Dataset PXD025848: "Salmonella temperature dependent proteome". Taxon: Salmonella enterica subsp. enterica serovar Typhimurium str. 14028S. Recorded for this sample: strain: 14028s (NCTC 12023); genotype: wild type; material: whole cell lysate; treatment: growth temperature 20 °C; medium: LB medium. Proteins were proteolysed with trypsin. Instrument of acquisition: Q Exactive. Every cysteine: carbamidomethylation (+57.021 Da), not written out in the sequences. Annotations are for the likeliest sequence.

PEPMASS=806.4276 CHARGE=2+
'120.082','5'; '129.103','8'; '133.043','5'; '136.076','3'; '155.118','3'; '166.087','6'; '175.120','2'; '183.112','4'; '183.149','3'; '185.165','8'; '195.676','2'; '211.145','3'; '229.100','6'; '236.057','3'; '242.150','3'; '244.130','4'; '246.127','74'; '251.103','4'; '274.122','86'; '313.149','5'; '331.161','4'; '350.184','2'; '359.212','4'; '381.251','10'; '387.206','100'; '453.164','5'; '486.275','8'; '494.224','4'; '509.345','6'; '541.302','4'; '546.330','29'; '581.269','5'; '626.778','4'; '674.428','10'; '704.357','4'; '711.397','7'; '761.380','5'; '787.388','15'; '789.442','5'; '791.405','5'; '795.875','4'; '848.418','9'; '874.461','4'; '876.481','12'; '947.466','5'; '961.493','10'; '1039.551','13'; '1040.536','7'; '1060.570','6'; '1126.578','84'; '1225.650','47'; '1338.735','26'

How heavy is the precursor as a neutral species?
With 1.00728 as the proton mass, (m/z − 1.00728) × 2 = 1610.841 Da.

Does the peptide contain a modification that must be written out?
No modifications to list.

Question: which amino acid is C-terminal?
It is phenylalanine (F).

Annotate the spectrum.
120.082 immonium F, 133.043 a1, 136.076 immonium Y, 166.087 y1, 183.149 int(PL-CO), 211.145 int(PL), 244.130 int(DK), 246.127 a2, 251.103 int(SY), 274.122 b2, 313.149 int(SDK-H2O), 331.161 int(SDK), 359.212 a3, 381.251 int(PLGL), 387.206 b3, 453.164 int(SYSD), 486.275 b4, 494.224 int(YSDK), 546.330 y5, 674.428 y6, 876.481 y8, 1039.551 y9, 1126.578 y10, 1225.650 y11, 1338.735 y12

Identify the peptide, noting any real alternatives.
1. CLLVSYSDKPLGLF, probability 0.99

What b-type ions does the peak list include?
b2, b3 and b4.

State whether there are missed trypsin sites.
It has none.

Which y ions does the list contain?
y1, y5, y6, y8, y9, y10, y11 and y12.

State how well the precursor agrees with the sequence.
The mass error is +1.8 ppm, as the calculated m/z is 806.4262.